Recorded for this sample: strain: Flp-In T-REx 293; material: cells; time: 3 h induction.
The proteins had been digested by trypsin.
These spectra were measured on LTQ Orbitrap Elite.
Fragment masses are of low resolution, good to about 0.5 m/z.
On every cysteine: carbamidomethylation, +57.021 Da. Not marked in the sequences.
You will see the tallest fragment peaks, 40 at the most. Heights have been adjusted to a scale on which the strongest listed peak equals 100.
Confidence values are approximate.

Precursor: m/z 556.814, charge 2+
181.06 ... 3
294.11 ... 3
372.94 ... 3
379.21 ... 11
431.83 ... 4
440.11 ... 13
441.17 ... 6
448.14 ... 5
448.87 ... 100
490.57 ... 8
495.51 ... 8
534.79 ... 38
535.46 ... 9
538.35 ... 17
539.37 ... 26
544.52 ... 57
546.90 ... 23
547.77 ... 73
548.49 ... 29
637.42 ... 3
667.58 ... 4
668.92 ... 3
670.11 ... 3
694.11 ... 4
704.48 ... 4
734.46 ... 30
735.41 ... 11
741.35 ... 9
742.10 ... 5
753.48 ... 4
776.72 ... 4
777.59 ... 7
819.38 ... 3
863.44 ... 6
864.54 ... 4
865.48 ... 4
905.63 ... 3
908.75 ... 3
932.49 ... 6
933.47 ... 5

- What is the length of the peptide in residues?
  Peptide length = 9 residues.

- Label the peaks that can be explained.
  y1 = 181.06; y2 = 294.11; b3 = 379.21; y7²⁺ = 448.87; parent-H2O²⁺ = 547.77; y5 = 637.42; y6 = 734.46; y6+i = 735.41; b7 = 819.38; b8 = 932.49

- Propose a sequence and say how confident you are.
  - TDR(+6.02)PSQQLR(+6.02) (0.99)

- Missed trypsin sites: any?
  No missed sites.

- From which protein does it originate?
  Beta-galactosidase (lacZ, P00722, Escherichia coli), residues 45 to 53.